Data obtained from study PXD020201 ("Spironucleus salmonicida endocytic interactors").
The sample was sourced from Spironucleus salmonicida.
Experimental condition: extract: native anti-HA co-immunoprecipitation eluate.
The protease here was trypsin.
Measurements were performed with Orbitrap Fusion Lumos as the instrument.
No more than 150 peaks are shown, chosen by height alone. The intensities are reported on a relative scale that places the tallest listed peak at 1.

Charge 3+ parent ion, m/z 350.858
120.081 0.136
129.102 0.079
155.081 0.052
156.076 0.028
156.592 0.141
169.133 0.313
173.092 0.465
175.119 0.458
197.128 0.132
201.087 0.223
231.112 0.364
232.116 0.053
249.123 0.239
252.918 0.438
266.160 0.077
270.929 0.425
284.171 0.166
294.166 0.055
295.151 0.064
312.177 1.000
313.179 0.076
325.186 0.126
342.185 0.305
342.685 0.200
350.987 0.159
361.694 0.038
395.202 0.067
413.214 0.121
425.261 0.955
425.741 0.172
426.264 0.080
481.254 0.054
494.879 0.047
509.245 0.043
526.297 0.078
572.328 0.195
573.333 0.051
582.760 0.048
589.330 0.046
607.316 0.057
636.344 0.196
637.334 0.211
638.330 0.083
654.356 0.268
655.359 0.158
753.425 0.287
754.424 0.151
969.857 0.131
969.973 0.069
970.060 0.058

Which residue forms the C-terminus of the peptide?
Lysine (K)

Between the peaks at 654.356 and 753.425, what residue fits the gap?
The match is valine (V): gap 99.069, residue mass 99.068.

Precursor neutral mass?
(m/z − 1.00728) × 3 = 1049.552 Da.

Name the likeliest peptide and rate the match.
{"AEPVQIEHK": "almost certain, 99%"}

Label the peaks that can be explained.
173.092 a2+, 753.425 y6+, 654.356 y5+, 201.087 b2+, 637.334 y5-NH3+, 636.344 y5-H2O+, 425.741 y7++, 284.171 y2+, 655.359 y5+ M+1, 754.424 y6+ M+1, 325.186 internal PVQ, 413.214 y3+, 129.102 y1-H2O+, 526.297 y4+, 266.160 y2-H2O+, 395.202 y3-H2O+, 481.254 y8-H2O++

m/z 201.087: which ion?
The signal at m/z 201.087 corresponds to b2+, namely the first 2 residues (AE), charge 1+.

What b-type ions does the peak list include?
b2.